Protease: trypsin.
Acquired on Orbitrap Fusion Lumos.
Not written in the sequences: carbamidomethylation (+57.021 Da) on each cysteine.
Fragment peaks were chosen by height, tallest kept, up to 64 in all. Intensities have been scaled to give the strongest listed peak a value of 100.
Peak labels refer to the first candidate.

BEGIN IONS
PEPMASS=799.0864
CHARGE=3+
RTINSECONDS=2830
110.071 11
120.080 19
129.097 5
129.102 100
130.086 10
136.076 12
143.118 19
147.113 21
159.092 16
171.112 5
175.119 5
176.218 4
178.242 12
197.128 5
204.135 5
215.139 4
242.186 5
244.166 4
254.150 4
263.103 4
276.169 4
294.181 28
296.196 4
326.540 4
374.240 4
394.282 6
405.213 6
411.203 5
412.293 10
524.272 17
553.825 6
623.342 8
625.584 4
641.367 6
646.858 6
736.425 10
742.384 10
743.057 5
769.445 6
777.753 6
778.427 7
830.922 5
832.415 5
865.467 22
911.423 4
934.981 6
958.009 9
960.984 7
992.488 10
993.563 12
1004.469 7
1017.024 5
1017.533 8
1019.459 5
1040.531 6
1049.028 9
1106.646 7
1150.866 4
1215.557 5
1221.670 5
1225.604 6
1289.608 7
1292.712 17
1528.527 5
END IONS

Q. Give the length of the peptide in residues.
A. 21 residues long.

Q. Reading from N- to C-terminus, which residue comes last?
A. Lysine (K).

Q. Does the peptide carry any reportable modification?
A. Yes, oxidation on M8.

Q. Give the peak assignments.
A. 120.08 [F immonium], 129.10 [y1-H2O], 130.09 [y1-NH3], 143.12 [a2], 147.11 [y1], 171.11 [b2], 242.19 [internal-IK], 276.17 [y2-H2O], 294.18 [y2], 394.28 [b4-H2O], 405.21 [y3-H2O], 412.29 [b4], 524.27 [y4], 553.83 [y9++], 623.34 [y5], 641.37 [b6], 646.86 [y11++], 736.43 [y6], 742.38 [y19+++], 777.75 [parent-CH4SO+++], 865.47 [y7], 934.98 [y16++], 992.49 [y17++], 993.56 [y8], 1004.47 [b9], 1017.02 [y18-CH4SO++], 1017.53 [y18-CH4SO++ isotope], 1049.03 [y18++], 1106.65 [y9], 1221.67 [y10], 1225.60 [b12-CH4SO], 1289.61 [b12], 1292.71 [y11]

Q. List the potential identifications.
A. {"GIKLDNEM[Oxidation]SVADLKELVTEFK": 0.99}